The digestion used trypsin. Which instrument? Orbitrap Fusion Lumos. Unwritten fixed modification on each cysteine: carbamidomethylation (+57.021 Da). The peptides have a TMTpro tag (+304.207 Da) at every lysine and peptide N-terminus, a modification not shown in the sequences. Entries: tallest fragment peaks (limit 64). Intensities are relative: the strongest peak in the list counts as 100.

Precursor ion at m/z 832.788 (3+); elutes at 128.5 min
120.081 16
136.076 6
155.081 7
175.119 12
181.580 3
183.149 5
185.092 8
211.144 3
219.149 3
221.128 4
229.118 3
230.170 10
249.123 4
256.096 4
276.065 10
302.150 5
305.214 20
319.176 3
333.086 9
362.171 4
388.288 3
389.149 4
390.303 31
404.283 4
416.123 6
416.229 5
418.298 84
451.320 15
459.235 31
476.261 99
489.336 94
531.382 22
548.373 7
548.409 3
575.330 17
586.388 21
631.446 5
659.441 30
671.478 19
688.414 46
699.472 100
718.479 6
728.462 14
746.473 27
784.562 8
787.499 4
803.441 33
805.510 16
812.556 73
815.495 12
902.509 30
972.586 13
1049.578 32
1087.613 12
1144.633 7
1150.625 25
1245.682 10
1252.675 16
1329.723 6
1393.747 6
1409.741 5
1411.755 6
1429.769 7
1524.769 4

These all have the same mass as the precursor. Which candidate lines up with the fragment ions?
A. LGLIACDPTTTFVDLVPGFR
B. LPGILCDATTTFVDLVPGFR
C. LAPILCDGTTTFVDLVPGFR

C fits best. Matched b and y ion counts: 11 for A, 11 for B and 19 for C.

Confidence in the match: 99%
Peak annotations: b4 (699.472), y4 (476.261), b2 (489.336), b1 (418.298), b5 (812.556), y6 (688.414), y7 (803.441), y9 (1049.578), a1 (390.303), y4-NH3 (459.235), y8 (902.509), y10 (1150.625), b3 (586.388), intact tag (305.214), a4 (671.478), y5 (575.330), imm(F) (120.081), b6 (972.586), b7 (1087.613), y1 (175.119), int. CD (276.065), b9 (1245.682), int. CDG (333.086), a5 (784.562), b8 (1144.633), int. PG (155.081), b11-H2O (1429.769), y13 (1409.741), int. PGF (302.150), int. PI-CO (183.149), int. TF-CO (221.128), int. LCD (389.149), int. TF (249.123), int. FVD (362.171), y14 (1524.769), int. PI (211.144), int. DL (229.118)